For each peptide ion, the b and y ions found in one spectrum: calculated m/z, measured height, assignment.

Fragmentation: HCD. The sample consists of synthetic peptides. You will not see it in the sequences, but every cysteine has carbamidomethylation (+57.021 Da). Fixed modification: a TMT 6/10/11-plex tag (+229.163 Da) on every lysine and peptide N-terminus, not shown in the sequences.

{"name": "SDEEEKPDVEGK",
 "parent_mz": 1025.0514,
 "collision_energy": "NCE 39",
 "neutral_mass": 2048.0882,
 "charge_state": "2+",
 "peakList": [[317.202, 16, "b1"], [376.276, 25, "y1"], [432.229, 67, "b2"], [433.297, 77, "y2"], [561.272, 17, "b3"], [562.340, 29, "y3"], [615.877, 33, "y7^2"], [661.408, 78, "y4"], [690.314, 20, "b4"], [694.851, 27, "b8^2"], [744.919, 15, "y9^2"], [819.357, 36, "b5"], [873.488, 100, "y6"], [1176.615, 55, "b6"], [1230.746, 15, "y7"], [1388.695, 40, "b8"]]}

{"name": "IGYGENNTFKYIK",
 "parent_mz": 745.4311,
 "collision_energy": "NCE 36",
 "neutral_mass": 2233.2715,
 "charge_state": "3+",
 "peakList": [[343.254, 53, "b1"], [376.276, 75, "y1"], [400.276, 23, "b2"], [489.360, 36, "y2"], [505.344, 21, "y4^2"], [563.339, 23, "b3"], [578.878, 22, "y5^2"], [620.361, 11, "b4"], [629.402, 16, "y6^2"], [652.423, 51, "y3"], [686.424, 11, "y7^2"], [743.445, 22, "y8^2"], [749.403, 23, "b5"], [791.935, 45, "b10^2"], [807.966, 7, "y9^2"], [836.477, 32, "y10^2"], [863.446, 19, "b6"], [873.467, 41, "b11^2"], [918.009, 20, "y11^2"], [930.009, 29, "b12^2"], [946.520, 100, "y12^2"], [977.489, 17, "b7"], [1009.681, 19, "y4"], [1078.537, 15, "b8"], [1156.749, 12, "y5"], [1225.605, 10, "b9"], [1257.797, 5, "y6"], [1371.840, 3, "y7"], [1485.883, 3, "y8"], [1671.947, 2, "y10"]]}

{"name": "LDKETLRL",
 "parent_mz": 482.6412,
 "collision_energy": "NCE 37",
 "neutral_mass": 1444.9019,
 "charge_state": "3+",
 "peakList": [[132.102, 15, "y1"], [288.203, 8, "y2"], [343.254, 13, "b1"], [401.287, 4, "y3"], [408.273, 33, "b3^2"], [458.281, 45, "b2"], [472.794, 68, "b4^2"], [494.821, 46, "y6^2"], [502.335, 19, "y4"], [523.318, 100, "b5^2"], [552.335, 33, "y7^2"], [579.860, 64, "b6^2"], [631.377, 7, "y5"]]}

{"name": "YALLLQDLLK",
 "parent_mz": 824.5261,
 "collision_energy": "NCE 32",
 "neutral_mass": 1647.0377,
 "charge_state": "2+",
 "peakList": [[376.276, 77, "y1"], [393.234, 57, "b1"], [464.271, 70, "b2"], [489.360, 37, "y2"], [577.355, 96, "b3"], [602.444, 91, "y3"], [690.439, 100, "b4"], [717.471, 39, "y4"], [803.523, 66, "b5"], [845.529, 64, "y5"], [931.581, 28, "b6"], [958.613, 76, "y6"], [1046.608, 80, "b7"], [1071.698, 56, "y7"], [1159.692, 29, "b8"], [1184.782, 30, "y8"], [1255.819, 39, "y9"], [1272.776, 27, "b9"]]}

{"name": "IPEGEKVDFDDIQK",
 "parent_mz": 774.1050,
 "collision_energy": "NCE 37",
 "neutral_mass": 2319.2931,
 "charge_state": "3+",
 "peakList": [[343.254, 100, "b1"], [376.276, 31, "y1"], [504.334, 22, "y2"], [556.839, 6, "b6^2"], [569.350, 6, "b3"], [606.374, 4, "b7^2"], [617.418, 35, "y3"], [663.887, 27, "b8^2"], [732.445, 23, "y4"], [737.421, 1, "b9^2"], [755.414, 4, "b5"], [783.451, 6, "y9^2"], [794.935, 8, "b10^2"], [847.472, 6, "y5"], [852.448, 17, "b11^2"], [876.483, 13, "y11^2"], [908.990, 3, "b12^2"], [941.004, 3, "y12^2"], [973.020, 3, "b13^2"], [989.530, 59, "y13^2"], [994.541, 21, "y6"], [1109.568, 9, "y7"], [1208.636, 4, "y8"]]}